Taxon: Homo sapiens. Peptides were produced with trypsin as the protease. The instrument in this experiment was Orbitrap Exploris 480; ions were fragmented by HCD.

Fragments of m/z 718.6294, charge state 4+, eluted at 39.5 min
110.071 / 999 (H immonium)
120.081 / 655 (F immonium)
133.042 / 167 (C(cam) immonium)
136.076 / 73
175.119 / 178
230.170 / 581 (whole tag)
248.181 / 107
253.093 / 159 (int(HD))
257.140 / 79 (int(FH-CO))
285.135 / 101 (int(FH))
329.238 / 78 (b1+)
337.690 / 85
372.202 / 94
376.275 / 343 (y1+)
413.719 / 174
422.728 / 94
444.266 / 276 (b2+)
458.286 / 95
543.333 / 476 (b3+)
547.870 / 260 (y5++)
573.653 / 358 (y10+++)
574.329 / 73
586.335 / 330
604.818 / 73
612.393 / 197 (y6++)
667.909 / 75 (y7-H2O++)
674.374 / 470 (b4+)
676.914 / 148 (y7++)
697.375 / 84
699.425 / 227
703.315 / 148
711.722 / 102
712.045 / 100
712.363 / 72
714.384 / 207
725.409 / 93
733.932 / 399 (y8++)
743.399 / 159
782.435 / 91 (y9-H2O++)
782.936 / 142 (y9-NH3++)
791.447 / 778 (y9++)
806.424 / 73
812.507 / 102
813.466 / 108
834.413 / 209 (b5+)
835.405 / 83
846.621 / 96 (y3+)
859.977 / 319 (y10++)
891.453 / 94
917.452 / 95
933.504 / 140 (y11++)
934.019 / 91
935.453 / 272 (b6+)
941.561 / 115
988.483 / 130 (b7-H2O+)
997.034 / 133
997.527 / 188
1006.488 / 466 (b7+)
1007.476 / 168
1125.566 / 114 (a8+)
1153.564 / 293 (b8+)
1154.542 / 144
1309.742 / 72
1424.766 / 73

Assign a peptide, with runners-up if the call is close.
[TMT6plex]-VDVMC[Carbamidomethyl]TAFHDNEETFLK[TMT6plex]K[TMT6plex] [99%]

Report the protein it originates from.
Albumin (ALB, P02768), residues 144 to 161.

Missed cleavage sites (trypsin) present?
The count is 1, after K17.